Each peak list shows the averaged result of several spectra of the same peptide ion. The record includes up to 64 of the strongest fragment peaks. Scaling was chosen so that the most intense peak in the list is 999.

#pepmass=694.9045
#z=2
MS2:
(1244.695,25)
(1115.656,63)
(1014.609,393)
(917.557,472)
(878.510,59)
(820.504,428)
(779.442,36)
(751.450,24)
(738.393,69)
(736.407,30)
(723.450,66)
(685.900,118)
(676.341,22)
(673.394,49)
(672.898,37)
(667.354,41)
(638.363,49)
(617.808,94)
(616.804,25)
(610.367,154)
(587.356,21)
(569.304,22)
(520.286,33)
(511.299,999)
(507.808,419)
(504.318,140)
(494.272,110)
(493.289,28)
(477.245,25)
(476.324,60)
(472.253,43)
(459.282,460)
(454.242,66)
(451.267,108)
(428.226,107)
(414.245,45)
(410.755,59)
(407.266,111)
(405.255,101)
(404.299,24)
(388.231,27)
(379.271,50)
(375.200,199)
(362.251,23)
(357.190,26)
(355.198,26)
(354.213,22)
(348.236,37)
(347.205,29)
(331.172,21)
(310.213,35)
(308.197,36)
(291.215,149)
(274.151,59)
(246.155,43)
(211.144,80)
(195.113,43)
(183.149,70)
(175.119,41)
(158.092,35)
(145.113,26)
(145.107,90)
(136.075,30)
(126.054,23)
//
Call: [+144.1021]-ETPPPLVPPAAR
ID confidence: very high, 99%
Mods: an iTRAQ 4-plex tag on the N-terminus; Calculated monoisotopic mass: 1387.7945 Da; Intensity explained: 80%; Stretches of unproven order: P9-A10
Fragment annotation:
145.107 whole tag
158.092 y1-NH3
175.119 y1
183.149 int. PL-CO
195.113 int. PP
211.144 int. PL
246.155 y2
274.151 b1
308.197 int. PPL
310.213 int. PLV
347.205 a2
357.190 b2-H2O
375.200 b2
405.255 int. PPPL
407.266 int. PPLV
410.755 y8 2+
414.245 y4
454.242 b3-H2O
459.282 y9 2+
472.253 b3
494.272 y5-NH3
504.318 int. PPPLV
507.808 y10 2+
511.299 y5
569.304 b4
610.367 y6
685.900 prec-H2O 2+
723.450 y7
751.450 a6
779.442 b6
820.504 y8
878.510 b7
917.557 y9
1014.609 y10
1115.656 y11

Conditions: This one is from Plasmodium falciparum. The technique used to fragment the peptides was HCD.